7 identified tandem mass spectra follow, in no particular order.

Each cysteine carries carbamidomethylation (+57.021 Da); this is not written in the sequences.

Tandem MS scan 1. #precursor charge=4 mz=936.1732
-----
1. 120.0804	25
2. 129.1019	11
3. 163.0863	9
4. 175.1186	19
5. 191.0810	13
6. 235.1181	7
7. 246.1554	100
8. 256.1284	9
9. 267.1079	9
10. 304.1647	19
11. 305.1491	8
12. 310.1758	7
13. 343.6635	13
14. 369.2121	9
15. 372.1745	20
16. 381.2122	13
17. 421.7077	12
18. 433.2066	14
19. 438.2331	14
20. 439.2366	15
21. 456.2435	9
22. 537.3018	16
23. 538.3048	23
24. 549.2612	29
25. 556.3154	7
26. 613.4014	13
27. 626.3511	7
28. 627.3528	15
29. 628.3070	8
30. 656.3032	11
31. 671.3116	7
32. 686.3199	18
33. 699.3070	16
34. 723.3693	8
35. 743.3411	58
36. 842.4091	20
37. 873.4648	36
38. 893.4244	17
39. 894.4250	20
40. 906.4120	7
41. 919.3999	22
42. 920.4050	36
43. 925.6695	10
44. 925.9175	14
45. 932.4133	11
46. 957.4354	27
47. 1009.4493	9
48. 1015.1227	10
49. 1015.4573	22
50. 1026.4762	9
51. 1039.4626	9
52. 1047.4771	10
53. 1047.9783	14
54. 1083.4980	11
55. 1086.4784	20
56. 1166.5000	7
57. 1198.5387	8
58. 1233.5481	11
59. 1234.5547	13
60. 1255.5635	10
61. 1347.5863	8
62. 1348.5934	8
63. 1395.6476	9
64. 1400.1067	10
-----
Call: (carb)-FLEEHPGGEEVLREQAGGDATENFEDVGHSTDAR - fairly high
PTMs: carbamylation on the N-terminus; Formula: C156H233N47O61; Bonds covered: 15 of 33; Species: Homo sapiens; Residues the ladder does not order: E4-H5, P6-D19, A20-E22, S30-D32
What each peak is: 120.0804 -> imm. F | 163.0863 -> a1 | 175.1186 -> y1 | 191.0810 -> b1 | 235.1181 -> internal-HP | 246.1554 -> y2 | 267.1079 -> internal-EH | 304.1647 -> b2 | 343.6635 -> y6++ | 372.1745 -> y7++ | 421.7077 -> y8++ | 433.2066 -> b3 | 549.2612 -> y5 | 671.3116 -> a5 | 686.3199 -> y6 | 699.3070 -> b5 | 743.3411 -> y7 | 842.4091 -> y8 | 957.4354 -> y9 | 1015.1227 -> y29+++ | 1015.4573 -> y29+++ isotope | 1047.4771 -> b19++ | 1047.9783 -> b19++ isotope | 1086.4784 -> y10 | 1233.5481 -> y11 | 1234.5547 -> y11 isotope | 1347.5863 -> y12 | 1348.5934 -> y12 isotope

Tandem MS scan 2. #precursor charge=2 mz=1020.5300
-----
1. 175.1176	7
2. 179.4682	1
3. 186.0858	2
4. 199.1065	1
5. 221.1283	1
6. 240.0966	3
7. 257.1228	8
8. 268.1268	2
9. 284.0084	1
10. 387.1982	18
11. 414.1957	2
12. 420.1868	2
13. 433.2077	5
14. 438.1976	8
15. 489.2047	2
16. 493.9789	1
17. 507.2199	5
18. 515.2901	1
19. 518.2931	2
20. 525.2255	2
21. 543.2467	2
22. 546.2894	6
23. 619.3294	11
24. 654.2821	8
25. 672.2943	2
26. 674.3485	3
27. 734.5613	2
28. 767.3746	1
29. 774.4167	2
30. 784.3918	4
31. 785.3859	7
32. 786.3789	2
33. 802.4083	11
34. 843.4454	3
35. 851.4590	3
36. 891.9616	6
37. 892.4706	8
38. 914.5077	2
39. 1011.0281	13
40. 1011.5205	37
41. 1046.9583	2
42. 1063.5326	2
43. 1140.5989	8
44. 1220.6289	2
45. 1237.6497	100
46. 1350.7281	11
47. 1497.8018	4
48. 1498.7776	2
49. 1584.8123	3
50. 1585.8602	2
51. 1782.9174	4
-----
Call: QGAPTSFLPPEASQLKPDR picked at isotope +1 - fairly high
PTMs: none; Formula: C90H143N25O29; Bonds covered: 12 of 18; Species: Homo sapiens; Residues the ladder does not order: Q1-G2, P10-E11, A12-L15, P17-D18
What each peak is: 175.1176 -> y1 | 186.0858 -> b2 | 199.1065 -> internal-PT | 240.0966 -> b3-NH3 | 257.1228 -> b3 | 387.1982 -> y3 | 433.2077 -> internal-PTSF | 438.1976 -> b5-NH3 | 515.2901 -> y4 | 525.2255 -> b6-NH3 | 546.2894 -> internal-PTSFL | 619.3294 -> y11++ | 672.2943 -> b7-NH3 | 784.3918 -> b8-H2O | 785.3859 -> b8-NH3 | 802.4083 -> b8 | 843.4454 -> y15++ | 891.9616 -> y16++ | 892.4706 -> y16++ isotope | 914.5077 -> y8 | 1011.0281 -> p-H2O++ | 1011.5205 -> p-NH3++ | 1140.5989 -> y10 | 1220.6289 -> y11-NH3 | 1237.6497 -> y11 | 1350.7281 -> y12 | 1497.8018 -> y13 | 1584.8123 -> y14 | 1782.9174 -> y16

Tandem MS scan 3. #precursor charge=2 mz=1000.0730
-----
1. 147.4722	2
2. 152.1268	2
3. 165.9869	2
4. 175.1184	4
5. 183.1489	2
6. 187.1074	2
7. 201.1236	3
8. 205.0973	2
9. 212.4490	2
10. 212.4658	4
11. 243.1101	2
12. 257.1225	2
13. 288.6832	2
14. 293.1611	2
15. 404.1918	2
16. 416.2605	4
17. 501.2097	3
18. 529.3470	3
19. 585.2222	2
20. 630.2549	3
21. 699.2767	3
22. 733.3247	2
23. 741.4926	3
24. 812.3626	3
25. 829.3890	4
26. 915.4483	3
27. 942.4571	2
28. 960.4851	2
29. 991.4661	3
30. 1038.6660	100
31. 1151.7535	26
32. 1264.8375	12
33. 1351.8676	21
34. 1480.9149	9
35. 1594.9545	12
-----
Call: FGAQNESLLPSILVLLQR picked at isotope +1 - fairly high
PTMs: none; Formula: C91H152N24O26; Bonds covered: 11 of 17; Species: Homo sapiens; Residues the ladder does not order: F1-G2, A3-Q4, P10-I12, L13-V14, L16-Q17
What each peak is: 175.1184 -> y1 | 201.1236 -> internal-SL | 205.0973 -> b2 | 243.1101 -> internal-QN | 257.1225 -> internal-GAQ | 404.1918 -> b4 | 416.2605 -> y3 | 501.2097 -> b5-NH3 | 529.3470 -> y4 | 630.2549 -> b6-NH3 | 741.4926 -> y6 | 829.3890 -> b8-H2O | 960.4851 -> b9 | 1038.6660 -> y9 | 1151.7535 -> y10 | 1264.8375 -> y11 | 1351.8676 -> y12 | 1480.9149 -> y13 | 1594.9545 -> y14

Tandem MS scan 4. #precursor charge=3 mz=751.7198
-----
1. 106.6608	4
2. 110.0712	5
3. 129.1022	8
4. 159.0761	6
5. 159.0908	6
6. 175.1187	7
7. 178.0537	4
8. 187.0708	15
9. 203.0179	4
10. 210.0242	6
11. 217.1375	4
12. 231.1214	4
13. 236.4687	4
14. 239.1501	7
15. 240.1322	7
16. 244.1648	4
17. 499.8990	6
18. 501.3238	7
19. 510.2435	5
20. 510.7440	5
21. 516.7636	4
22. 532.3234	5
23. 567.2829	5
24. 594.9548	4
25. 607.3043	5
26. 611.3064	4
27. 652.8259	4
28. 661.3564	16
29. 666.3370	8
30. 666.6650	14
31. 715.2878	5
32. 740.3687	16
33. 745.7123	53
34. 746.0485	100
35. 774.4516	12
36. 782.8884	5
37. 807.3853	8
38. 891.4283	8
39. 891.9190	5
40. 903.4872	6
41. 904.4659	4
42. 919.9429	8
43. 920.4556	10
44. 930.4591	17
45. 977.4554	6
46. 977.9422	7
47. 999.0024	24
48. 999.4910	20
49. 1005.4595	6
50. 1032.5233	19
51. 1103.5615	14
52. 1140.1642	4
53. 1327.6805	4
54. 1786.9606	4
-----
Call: QKHSQAVEELAEQ(deam)LEQTKR - high
PTMs: deamidation on Q13; Formula: C94H157N29O35; Bonds covered: 9 of 18; Species: Homo sapiens; Residues the ladder does not order: Q1-K2, S4-L10, Q16-K18
What each peak is: 110.0712 -> imm. H | 175.1187 -> y1 | 239.1501 -> b2-H2O | 240.1322 -> b2-NH3 | 510.2435 -> b9-H2O++ | 510.7440 -> b9-NH3++ | 516.7636 -> y8++ | 532.3234 -> y4 | 567.2829 -> b10-NH3++ | 611.3064 -> b11++ | 661.3564 -> y5 | 666.3370 -> y17+++ | 740.3687 -> b13++ | 745.7123 -> p-H2O+++ | 746.0485 -> p-NH3+++ | 774.4516 -> y6 | 891.4283 -> b8-NH3 | 903.4872 -> y7 | 930.4591 -> y16++ | 999.0024 -> y17++ | 1032.5233 -> y8 | 1103.5615 -> y9 | 1327.6805 -> y11-H2O

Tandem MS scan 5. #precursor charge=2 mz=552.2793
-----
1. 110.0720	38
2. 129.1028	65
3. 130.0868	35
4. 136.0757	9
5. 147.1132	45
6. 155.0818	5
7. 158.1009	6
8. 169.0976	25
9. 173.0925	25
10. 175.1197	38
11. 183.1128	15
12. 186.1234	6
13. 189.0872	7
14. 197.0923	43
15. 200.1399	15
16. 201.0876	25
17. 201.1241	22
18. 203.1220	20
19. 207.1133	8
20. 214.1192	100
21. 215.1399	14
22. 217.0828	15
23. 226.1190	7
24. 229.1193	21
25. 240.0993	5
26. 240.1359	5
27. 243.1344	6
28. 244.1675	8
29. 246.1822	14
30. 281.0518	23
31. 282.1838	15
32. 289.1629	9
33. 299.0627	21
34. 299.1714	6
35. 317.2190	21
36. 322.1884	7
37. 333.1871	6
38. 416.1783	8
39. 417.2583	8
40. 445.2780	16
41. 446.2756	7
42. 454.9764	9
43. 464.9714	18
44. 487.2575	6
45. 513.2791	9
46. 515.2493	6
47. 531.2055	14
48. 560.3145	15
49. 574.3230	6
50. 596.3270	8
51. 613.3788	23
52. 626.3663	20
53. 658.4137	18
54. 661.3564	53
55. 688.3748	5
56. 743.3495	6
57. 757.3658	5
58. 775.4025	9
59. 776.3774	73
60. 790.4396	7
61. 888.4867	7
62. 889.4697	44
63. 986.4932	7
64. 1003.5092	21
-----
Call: VNLDSEQAVK picked at isotope +1 - fairly high
PTMs: none; Formula: C46H79N13O18; Bonds covered: 9 of 9; Species: Homo sapiens; Residues the ladder does not order: none
What each peak is: 129.1028 -> y1-H2O | 130.0868 -> y1-NH3 | 147.1132 -> y1 | 186.1234 -> a2 | 189.0872 -> internal-SE-CO | 197.0923 -> b2-NH3 | 201.1241 -> internal-LD-CO | 214.1192 -> b2 | 217.0828 -> internal-SE | 229.1193 -> internal-LD | 246.1822 -> y2 | 299.1714 -> internal-QAV | 317.2190 -> y3 | 416.1783 -> internal-SEQA | 445.2780 -> y4 | 574.3230 -> y5 | 661.3564 -> y6 | 776.3774 -> y7 | 889.4697 -> y8 | 1003.5092 -> y9

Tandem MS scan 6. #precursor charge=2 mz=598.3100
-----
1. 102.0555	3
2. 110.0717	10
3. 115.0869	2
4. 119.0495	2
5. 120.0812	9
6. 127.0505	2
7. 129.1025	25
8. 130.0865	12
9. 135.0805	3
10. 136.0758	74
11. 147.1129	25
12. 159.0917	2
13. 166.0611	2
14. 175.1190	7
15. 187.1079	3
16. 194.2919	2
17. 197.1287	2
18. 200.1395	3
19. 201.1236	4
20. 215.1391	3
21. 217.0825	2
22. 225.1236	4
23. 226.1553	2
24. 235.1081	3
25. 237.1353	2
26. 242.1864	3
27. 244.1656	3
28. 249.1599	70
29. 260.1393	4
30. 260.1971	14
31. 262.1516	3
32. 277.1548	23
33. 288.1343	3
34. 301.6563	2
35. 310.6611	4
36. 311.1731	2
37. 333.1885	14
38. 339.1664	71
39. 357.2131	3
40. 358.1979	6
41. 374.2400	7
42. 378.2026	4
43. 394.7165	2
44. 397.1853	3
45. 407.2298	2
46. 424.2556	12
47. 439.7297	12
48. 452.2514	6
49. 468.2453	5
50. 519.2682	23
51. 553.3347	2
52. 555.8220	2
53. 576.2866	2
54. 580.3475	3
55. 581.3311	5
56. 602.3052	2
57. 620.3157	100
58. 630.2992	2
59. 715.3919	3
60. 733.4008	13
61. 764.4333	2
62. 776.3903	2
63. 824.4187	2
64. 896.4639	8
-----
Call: (ac)-EKYLTWASR - high
PTMs: acetylation on the N-terminus; Formula: C55H82N14O16; Bonds covered: 7 of 8; Residues the ladder does not order: E1-K2
What each peak is: 102.0555 -> imm. E | 136.0758 -> imm. Y | 159.0917 -> imm. W | 175.1190 -> y1 | 197.1287 -> internal-LT-H2O | 215.1391 -> internal-LT | 249.1599 -> internal-YL-CO | 260.1393 -> y4++ | 262.1516 -> y2 | 277.1548 -> internal-YL | 288.1343 -> internal-TW | 301.6563 -> y5-H2O++ | 310.6611 -> y5++ | 333.1885 -> y3 | 358.1979 -> y6-H2O++ | 378.2026 -> internal-YLT | 439.7297 -> y7-H2O++ | 519.2682 -> y4 | 602.3052 -> y5-H2O | 620.3157 -> y5 | 715.3919 -> y6-H2O | 733.4008 -> y6 | 896.4639 -> y7

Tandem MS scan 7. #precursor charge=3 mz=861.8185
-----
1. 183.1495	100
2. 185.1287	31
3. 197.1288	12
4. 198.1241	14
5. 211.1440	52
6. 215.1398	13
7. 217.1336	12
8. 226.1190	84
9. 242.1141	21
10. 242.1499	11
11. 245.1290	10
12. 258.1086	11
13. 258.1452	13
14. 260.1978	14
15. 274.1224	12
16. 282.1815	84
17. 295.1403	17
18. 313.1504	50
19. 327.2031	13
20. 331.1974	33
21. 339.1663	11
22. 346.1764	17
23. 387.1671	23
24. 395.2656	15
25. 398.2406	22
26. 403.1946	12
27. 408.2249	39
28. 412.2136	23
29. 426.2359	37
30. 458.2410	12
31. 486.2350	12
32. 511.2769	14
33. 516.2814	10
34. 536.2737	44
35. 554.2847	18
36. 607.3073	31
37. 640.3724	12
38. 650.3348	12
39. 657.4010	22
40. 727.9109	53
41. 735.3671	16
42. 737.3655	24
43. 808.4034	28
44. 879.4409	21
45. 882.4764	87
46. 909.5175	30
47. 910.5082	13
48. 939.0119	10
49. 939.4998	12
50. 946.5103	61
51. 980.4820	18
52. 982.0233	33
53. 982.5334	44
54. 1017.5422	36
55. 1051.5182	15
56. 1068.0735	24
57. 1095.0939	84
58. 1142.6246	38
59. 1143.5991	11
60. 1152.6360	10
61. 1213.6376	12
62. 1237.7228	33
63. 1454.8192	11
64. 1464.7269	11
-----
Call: ALPLPQSLPPDFRLEPTAPALSPR - fairly high
PTMs: none; Formula: C119H191N31O33; Bonds covered: 9 of 23; Species: Homo sapiens; Residues the ladder does not order: A1-L2, P5-Q6, P9-D11, F12-E15, P16-A18, P19-R24
What each peak is: 185.1287 -> b2 | 282.1815 -> b3 | 295.1403 -> internal-PQS-H2O | 313.1504 -> internal-PQS | 395.2656 -> b4 | 426.2359 -> internal-LPQS | 640.3724 -> y6 | 727.9109 -> y13++ | 882.4764 -> y16++ | 909.5175 -> y9 | 939.0119 -> y17++ | 982.5334 -> y18++ | 1095.0939 -> y20++ | 1142.6246 -> y21-H2O++ | 1454.8192 -> y13

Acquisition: Taxonomy: Homo sapiens. Digestion protease: trypsin. Ions fragmented via HCD.